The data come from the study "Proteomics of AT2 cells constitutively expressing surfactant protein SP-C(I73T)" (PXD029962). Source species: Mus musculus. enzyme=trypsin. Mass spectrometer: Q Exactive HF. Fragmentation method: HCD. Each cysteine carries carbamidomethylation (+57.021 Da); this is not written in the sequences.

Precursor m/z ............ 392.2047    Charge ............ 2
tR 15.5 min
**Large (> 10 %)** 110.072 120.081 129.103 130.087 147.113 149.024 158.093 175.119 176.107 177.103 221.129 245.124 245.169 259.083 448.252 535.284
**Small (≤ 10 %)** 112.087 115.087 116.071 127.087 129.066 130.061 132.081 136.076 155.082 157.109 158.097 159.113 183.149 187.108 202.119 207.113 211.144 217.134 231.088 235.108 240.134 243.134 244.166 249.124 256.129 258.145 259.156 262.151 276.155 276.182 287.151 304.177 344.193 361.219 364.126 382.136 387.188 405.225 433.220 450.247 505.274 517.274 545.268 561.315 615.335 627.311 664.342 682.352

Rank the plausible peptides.
TFSSVSR, 0.99

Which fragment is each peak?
[(175.119, "y1"), (262.151, "y2"), (361.219, "y3"), (448.252, "y4"), (535.284, "y5"), (682.352, "y6"), (249.124, "b2"), (157.109, "y1-H2O"), (158.093, "y1-NH3"), (245.124, "y2-NH3"), (344.193, "y3-NH3"), (517.274, "y5-H2O"), (664.342, "y6-H2O"), (221.129, "a2"), (159.113, "internal SV-CO"), (187.108, "internal SV"), (207.113, "internal FS-CO"), (235.108, "internal FS"), (112.087, "immonium R-NH3"), (120.081, "immonium F")]

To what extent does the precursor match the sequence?
m/z calculated: 392.2034. Resulting error: +3.3 ppm.

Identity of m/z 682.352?
That peak, m/z 682.352, is y6: the last 6 residues (FSSVSR), charge 1+.